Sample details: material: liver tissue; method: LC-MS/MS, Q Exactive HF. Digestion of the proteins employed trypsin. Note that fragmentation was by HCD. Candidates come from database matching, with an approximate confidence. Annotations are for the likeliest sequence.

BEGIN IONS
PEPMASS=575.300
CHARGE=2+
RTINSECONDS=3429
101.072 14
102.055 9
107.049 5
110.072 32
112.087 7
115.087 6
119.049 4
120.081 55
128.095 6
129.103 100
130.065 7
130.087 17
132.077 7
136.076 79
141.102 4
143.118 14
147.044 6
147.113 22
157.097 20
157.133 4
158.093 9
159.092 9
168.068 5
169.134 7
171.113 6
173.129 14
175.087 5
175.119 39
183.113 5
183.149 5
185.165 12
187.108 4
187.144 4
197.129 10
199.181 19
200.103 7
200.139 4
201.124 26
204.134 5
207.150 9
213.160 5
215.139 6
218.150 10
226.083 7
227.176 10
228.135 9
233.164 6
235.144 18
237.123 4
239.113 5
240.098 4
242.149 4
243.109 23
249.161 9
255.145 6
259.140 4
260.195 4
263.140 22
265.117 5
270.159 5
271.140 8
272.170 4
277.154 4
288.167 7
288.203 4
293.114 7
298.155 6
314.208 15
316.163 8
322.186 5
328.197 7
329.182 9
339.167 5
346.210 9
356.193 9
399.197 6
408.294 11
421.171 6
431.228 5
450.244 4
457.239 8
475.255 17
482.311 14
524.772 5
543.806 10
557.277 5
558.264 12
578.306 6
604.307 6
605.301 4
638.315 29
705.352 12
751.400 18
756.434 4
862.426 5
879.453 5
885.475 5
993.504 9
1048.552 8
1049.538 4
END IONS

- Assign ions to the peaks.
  {"147.11": "y1 +K", "218.15": "y2 +A", "346.21": "y3 +Q", "475.26": "y4 +E", "638.32": "y5 +Y", "751.40": "y6 +L", "879.45": "y7 +Q", "993.50": "y8 +N", "157.10": "b1 +[Carbamyl]-I", "271.14": "b2 +N", "399.20": "b3 +Q", "130.09": "y1-17", "200.14": "y2-18", "201.12": "y2-17", "328.20": "y3-18", "329.18": "y3-17", "457.24": "y4-18", "862.43": "y7-17", "431.23": "y7-18^2", "129.10": "a1", "356.19": "int. NQL", "421.17": "int. YEQ", "101.07": "immonium Q", "102.06": "immonium E", "136.08": "immonium Y"}

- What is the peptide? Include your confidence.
  [Carbamyl]-INQLYEQAK (99%)

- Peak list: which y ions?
  y1, y2, y3, y4, y5, y6, y7 and y8.

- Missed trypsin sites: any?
  No missed sites.

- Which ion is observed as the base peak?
  Peak m/z 129.103 -> a1: the first residue (I), charge 1+, minus CO.

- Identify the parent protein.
  Fermitin family homolog 2 (FERMT2, Q96AC1), residues 291 to 299.